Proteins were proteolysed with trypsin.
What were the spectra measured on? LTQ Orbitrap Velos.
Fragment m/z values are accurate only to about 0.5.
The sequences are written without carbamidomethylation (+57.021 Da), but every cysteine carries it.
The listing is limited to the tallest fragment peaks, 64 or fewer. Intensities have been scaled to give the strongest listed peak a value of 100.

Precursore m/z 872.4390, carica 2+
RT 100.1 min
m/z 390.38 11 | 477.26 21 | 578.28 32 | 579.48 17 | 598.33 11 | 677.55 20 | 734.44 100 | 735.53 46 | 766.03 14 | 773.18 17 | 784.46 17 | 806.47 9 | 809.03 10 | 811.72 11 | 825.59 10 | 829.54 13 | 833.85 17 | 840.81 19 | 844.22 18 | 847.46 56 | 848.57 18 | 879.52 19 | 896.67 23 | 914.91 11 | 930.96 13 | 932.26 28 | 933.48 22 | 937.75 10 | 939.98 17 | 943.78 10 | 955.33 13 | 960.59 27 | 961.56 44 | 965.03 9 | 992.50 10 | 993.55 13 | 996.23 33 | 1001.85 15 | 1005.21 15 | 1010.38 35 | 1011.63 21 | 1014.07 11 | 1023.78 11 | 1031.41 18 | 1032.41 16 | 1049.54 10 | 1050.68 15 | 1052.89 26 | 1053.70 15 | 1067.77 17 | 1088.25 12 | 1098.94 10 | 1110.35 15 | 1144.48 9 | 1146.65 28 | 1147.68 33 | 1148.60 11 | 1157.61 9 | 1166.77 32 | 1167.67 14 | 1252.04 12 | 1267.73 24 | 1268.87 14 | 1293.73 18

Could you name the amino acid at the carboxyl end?
Lysine, written K.

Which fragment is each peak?
y(3) (390.38) | y(4) (477.26) | y(5) (578.28) | y(7) (734.44) | y(8) (847.46) | y(9) (960.59) | y(10) (1146.65) | y(11) (1293.73) | b(5) (598.33) | b(6) (784.46) | b(8) (1010.38) | b(10) (1166.77) | b(11) (1267.73) | b(7)-H2O (879.52) | b(8)-H2O (992.50) | b(9)-H2O (1049.54) | y(7) isotope (735.53) | y(8) isotope (848.57) | b(10) isotope (1167.67) | b(11) isotope (1268.87)

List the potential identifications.
* TADYFWLIGVTSWGK, probability 99%

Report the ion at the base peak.
The identity of the m/z 734.44 peak is y(7): the last 7 residues (GVTSWGK), charge 1+.

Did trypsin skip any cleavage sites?
No, none.